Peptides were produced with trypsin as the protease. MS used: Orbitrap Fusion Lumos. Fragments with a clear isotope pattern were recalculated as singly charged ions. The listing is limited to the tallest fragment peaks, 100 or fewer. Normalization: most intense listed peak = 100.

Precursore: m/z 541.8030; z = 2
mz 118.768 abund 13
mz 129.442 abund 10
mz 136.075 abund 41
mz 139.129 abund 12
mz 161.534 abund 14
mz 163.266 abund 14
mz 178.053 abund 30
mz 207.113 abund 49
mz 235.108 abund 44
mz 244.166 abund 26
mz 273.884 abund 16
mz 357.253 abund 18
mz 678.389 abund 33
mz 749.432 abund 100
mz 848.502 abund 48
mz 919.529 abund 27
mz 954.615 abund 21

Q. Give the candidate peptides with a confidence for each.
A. YAVALQYVR (0.99)

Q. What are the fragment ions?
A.
immonium Y: 136.075
a2: 207.113
b2: 235.108
y5: 678.389
y6: 749.432
y7: 848.502
y8: 919.529